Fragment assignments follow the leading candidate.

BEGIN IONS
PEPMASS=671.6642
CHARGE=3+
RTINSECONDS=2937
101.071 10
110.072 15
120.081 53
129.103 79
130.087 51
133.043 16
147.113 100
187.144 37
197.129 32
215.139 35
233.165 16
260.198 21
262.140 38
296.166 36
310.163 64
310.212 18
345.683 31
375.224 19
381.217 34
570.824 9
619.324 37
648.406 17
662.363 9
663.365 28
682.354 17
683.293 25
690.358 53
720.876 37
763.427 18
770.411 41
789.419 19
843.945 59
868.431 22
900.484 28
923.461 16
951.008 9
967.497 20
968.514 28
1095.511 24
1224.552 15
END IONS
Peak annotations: 147.113: y1, 260.198: y2, 187.144: y3²⁺, 648.406: y5, 763.427: y6, 923.461: y7, 1095.511: y9, 1224.552: y10, 619.324: b5, 310.163: b5²⁺, 690.358: b6, 345.683: b6²⁺, 789.419: b7, 683.293: b12²⁺, 129.103: y1-H2O, 130.087: y1-NH3, 197.129: a2, 662.363: a6, 101.071: Imm-Q, 110.072: Imm-H, 120.081: Imm-F, 133.043: Imm-C(cam)
Peptide candidates:
  (pyro)-QLKEHAVEGDC(cam)DFQLLK (confidence 0.99)
Precursor mass error: +1.7 ppm; Matched intensity: 60%; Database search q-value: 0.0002; Protein: Alpha-2-HS-glycoprotein (AHSG, P02765); Protein positions: 104-120; Taxon: Homo sapiens; Order not shown by the fragments: Q1-H5, G9-D10, F13-Q14

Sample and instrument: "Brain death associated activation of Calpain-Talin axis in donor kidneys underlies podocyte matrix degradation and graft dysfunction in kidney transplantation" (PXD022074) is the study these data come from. Sample from Homo sapiens. Experimental condition: run type: fraction series; material: kidney cortex biopsy, pooled; fraction: gel slice 13. The proteins underwent trypsin digestion. Instrument | Q Exactive HF.